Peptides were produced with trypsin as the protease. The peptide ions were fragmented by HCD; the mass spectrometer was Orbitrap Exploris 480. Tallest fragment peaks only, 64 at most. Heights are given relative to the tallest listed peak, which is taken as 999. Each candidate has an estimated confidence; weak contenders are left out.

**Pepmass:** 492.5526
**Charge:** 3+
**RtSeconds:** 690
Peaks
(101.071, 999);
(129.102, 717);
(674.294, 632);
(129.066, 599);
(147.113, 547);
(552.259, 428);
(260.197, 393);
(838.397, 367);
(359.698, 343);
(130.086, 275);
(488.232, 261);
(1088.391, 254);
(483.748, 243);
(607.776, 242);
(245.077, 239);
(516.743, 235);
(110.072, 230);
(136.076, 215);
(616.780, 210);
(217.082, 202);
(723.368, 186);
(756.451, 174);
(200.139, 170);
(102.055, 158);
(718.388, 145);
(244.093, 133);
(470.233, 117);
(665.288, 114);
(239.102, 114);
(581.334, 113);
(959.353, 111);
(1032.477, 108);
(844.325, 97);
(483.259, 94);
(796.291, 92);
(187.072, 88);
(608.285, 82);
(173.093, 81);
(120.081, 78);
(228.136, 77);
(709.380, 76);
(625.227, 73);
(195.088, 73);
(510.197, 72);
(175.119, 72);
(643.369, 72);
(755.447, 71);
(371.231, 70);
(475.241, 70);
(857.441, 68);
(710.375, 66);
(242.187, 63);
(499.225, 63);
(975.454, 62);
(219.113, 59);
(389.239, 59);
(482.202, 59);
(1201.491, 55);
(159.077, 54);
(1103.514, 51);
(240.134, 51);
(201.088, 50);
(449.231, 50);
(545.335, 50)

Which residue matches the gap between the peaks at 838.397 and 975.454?
That is a gap of 137.057, so it matches histidine (H) (residue mass 137.059).

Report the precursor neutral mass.
1474.636 Da = 3 × (m/z − 1.00728).

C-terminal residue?
Lysine, K.

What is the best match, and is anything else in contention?
GADEAGHDGNYELK 0.99

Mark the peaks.
- 101.071: a2
- 102.055: imm(E)
- 110.072: imm(H)
- 129.066: b2
- 129.102: y1-H2O
- 130.086: y1-NH3
- 136.076: imm(Y)
- 147.113: y1
- 159.077: AD-CO internal
- 173.093: EA-CO internal
- 187.072: AD internal
- 195.088: GH internal
- 201.088: EA internal
- 217.082: DE-CO internal
- 242.187: y2-H2O
- 244.093: b3
- 245.077: DE internal
- 260.197: y2
- 371.231: y3-H2O
- 389.239: y3
- 488.232: y8++
- 516.743: y9++
- 552.259: y10++
- 607.776: y11-H2O++
- 616.780: y11++
- 665.288: y12-H2O++
- 674.294: y12++
- 723.368: y6
- 838.397: y7
- 975.454: y8
- 1032.477: y9
- 1103.514: y10

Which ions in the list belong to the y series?
y1, y2, y3, y6, y7, y8, y9, y10, y11 and y12.

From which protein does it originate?
2,3-bisphosphoglycerate-independent phosphoglycerate mutase (apgM, Q6LXB3, Methanococcus maripaludis), residues 297 to 310.